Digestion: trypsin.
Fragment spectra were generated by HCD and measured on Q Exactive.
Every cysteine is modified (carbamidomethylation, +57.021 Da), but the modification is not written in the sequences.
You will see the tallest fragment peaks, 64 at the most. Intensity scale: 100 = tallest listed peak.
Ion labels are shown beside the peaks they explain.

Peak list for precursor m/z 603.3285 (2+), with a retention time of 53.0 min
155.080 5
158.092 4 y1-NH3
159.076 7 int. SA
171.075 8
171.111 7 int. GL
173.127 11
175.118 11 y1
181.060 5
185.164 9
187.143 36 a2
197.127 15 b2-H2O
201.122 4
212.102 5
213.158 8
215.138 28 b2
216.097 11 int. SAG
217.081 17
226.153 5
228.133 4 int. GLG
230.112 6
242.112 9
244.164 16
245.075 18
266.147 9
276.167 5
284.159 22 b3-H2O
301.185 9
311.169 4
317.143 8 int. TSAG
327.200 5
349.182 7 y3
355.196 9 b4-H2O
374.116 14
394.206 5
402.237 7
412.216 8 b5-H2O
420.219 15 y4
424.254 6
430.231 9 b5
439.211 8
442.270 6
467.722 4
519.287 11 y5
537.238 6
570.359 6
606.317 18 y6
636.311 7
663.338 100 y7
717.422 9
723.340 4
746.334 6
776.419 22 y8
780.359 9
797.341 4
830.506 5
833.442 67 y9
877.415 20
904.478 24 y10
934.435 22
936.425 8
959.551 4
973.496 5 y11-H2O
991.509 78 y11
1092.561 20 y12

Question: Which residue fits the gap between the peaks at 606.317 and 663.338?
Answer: The gap comes to 57.021. The residue that fits is glycine (G), residue mass 57.021.

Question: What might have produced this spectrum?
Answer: ITSAGLGSVASSR
Assignment confidence: high

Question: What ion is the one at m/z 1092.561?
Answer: It is y12 at m/z 1092.561: the last 12 residues (TSAGLGSVASSR), charge 1+.

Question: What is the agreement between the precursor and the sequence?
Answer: Theory gives m/z 603.3279; the error is then +1.1 ppm.

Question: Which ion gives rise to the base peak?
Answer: The identity of the m/z 663.338 peak is y7: the last 7 residues (GSVASSR), charge 1+.